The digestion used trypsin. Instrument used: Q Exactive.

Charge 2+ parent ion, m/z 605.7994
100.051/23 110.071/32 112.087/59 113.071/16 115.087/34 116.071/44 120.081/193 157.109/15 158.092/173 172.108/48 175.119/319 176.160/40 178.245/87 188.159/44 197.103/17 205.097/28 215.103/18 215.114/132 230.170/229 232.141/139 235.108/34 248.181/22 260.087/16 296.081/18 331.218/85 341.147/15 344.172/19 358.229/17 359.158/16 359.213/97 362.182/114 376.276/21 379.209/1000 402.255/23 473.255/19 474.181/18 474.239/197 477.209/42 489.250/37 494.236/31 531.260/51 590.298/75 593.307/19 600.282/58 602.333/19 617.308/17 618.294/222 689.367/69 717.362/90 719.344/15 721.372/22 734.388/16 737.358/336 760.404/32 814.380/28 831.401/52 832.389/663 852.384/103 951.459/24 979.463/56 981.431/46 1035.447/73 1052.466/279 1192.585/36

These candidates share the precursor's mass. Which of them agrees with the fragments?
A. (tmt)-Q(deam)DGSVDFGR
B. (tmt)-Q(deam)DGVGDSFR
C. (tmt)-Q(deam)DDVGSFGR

Result: A, (tmt)-Q(deam)DGSVDFGR.

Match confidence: 99%
Matched peaks:
112.087  immonium R-17
120.081  immonium F
157.109  y1-18
158.092  y1-17
175.119  y1
205.097  int(FG)
215.103  int(VD)
215.114  y2-17
230.170  intact tag
232.141  y2
260.087  int(DGS)
331.218  a1
359.158  int(DGSV)
359.213  b1
362.182  y3-17
379.209  y3
474.239  b2
477.209  y4-17
494.236  y4
531.260  b3
590.298  a4
593.307  y5
600.282  b4-18
618.294  b4
689.367  a5
717.362  b5
719.344  y7-18
737.358  y7
814.380  b6-18
832.389  b6
852.384  y8
951.459  a7
979.463  b7